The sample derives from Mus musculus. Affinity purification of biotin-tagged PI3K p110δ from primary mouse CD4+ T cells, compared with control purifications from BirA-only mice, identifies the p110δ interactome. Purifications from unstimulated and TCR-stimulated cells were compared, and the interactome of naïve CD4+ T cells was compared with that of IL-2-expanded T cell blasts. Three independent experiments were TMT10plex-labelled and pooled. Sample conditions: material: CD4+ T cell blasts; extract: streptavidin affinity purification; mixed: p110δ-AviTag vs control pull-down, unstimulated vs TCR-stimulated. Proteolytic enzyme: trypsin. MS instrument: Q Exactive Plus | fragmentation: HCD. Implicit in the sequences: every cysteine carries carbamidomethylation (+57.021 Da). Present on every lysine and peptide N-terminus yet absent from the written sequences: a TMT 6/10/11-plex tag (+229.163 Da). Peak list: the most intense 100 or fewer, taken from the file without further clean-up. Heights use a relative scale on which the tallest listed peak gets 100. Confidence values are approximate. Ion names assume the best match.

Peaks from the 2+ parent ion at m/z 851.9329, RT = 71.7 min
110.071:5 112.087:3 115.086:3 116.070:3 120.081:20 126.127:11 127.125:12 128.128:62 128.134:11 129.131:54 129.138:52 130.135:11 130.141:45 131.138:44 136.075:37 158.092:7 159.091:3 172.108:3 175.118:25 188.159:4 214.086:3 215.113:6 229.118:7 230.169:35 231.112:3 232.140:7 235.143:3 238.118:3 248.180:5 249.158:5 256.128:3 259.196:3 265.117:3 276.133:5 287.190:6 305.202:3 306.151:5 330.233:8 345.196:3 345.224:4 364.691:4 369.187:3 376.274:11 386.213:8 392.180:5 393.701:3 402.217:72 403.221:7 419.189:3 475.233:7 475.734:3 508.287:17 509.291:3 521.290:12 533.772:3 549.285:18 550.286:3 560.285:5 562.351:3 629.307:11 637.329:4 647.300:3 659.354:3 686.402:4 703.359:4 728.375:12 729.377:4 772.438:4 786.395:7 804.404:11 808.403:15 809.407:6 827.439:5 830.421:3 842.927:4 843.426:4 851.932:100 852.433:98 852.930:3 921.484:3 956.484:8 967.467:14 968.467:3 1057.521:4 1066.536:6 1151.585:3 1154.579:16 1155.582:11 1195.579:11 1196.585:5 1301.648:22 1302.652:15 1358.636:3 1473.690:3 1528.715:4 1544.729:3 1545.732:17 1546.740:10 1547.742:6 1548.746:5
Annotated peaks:
175.12 → y1
232.14 → y2
345.22 → y3
508.29 → y4
637.33 → y5
1057.52 → y9
1154.58 → y10
1301.65 → y11
287.19 → b1
402.22 → b2
549.29 → b3
703.36 → b5
804.40 → b6
967.47 → b7
1066.54 → b8
1195.58 → b9
1358.64 → b10
158.09 → y1-17
215.11 → y2-17
786.40 → b6-18
259.20 → a1
521.29 → a3
842.93 → p-18^2
851.93 → p^2
229.12 → int VE
238.12 → int PGT-18
256.13 → int PGT
265.12 → int TY
392.18 → int YVE
419.19 → int PGTY
647.30 → int PGTYVE
112.09 → Imm-R-17
120.08 → Imm-F
136.08 → Imm-Y
230.17 → tag ion
126.13 → reporter ion
127.13 → reporter ion
128.13 → reporter ion
128.13 → reporter ion
129.13 → reporter ion
129.14 → reporter ion
130.14 → reporter ion
130.14 → reporter ion
131.14 → reporter ion
403.22 → b2 iso1
509.29 → y4 iso1
550.29 → b3 iso1
843.43 → p-18^2 iso1
852.43 → p^2 iso1
852.93 → p^2 iso2
968.47 → b7 iso1
1155.58 → y10 iso1
1196.59 → b9 iso1
1302.65 → y11 iso1
Candidates:
* GDFPGTYVEYIGR: 99%
PTMs: only the fixed ones
Calculated monoisotopic mass: 1701.8565 Da
Intensity explained: 80%
Species: Mus musculus